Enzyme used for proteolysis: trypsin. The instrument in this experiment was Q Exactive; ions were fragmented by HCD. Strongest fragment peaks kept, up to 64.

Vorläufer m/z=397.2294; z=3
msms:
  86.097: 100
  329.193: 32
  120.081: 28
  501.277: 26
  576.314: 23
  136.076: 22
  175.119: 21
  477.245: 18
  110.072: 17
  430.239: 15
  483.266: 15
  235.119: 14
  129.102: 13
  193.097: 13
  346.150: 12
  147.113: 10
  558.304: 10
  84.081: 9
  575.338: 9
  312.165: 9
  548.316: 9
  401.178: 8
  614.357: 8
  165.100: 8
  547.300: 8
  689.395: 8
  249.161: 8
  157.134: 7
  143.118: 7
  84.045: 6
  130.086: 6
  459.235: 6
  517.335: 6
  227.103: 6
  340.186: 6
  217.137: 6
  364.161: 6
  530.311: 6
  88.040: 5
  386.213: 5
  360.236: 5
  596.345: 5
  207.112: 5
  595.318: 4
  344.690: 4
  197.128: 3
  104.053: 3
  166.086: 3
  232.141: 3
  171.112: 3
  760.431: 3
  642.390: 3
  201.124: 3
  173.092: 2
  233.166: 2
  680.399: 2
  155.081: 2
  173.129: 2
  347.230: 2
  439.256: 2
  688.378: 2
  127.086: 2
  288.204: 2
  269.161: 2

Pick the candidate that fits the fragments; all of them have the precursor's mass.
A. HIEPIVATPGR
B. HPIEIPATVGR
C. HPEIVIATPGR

Candidate C: HPEIVIATPGR.

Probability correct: 0.99
Fragment matches:
86.097	immonium L/I
329.193	y_3
501.277	y_5
576.314	b_5
175.119	y_1
477.245	b_4
110.072	immonium H
430.239	y_4
483.266	y_5-H2O
235.119	b_2
346.150	b_3-H2O
558.304	b_5-H2O
312.165	y_3-NH3
548.316	a_5
614.357	y_6
165.100	y_3^2
689.395	b_6
84.045	immonium E-H2O
459.235	b_4-H2O
227.103	int(PE)
340.186	int(PEI)
364.161	b_3
596.345	y_6-H2O
207.112	y_4-NH3^2
232.141	y_2
760.431	b_7
173.092	int(AT)
155.081	int(PG)
439.256	int(PEIV)
127.086	int(PG-CO)